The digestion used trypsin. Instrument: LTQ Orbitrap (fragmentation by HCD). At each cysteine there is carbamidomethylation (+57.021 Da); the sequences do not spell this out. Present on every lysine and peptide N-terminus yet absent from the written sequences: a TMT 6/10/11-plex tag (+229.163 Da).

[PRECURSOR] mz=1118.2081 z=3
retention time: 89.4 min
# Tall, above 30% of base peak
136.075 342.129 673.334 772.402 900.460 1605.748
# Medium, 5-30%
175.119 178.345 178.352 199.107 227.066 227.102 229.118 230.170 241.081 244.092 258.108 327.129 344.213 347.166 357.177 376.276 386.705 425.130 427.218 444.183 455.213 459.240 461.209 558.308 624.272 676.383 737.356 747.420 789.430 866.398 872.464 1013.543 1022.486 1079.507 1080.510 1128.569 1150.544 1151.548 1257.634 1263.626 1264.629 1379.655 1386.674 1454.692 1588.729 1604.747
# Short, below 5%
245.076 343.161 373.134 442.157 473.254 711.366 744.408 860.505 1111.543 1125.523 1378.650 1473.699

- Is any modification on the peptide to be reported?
  Nope.

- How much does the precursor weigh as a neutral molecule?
  3351.602 Da, the result of (m/z minus 1.00728) times 3.

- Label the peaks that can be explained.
  y1: 175.119
y3: 347.166
y4: 461.209
y5: 624.272
y6: 737.356
y7: 866.398
y9: 1022.486
y10: 1079.507
y11: 1150.544
y12: 1263.626
y13: 1378.650
y15: 1604.747
b1: 344.213
b2: 459.240
b3: 558.308
b4: 673.334
b5: 772.402
b6: 900.460
b7: 1013.543
b8: 1128.569
y4-NH3: 444.183
b8-NH3: 1111.543
b11-H2O: 1454.692
a5: 744.408
a6: 872.464
internal PE-CO: 199.107
internal ED-H2O: 227.066
internal PE: 227.102
internal ID: 229.118
internal DQ: 244.092
internal ED: 245.076
internal QE: 258.108
internal PED: 342.129
internal DVQ: 343.161
internal QID: 357.177
internal DQE: 373.134
internal LPED: 455.213
imm. Y: 136.075
intact tag: 230.170
y10 M+1: 1080.510
y11 M+1: 1151.548
y12 M+1: 1264.629

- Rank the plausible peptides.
  NDVDVQIDQESYLPEDIAGGVEIYNGDR
Estimated probability: 99%

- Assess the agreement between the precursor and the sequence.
  theoretical_mz=1118.2055; error=+2.4 ppm.

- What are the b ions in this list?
  b1, b2, b3, b4, b5, b6, b7 and b8.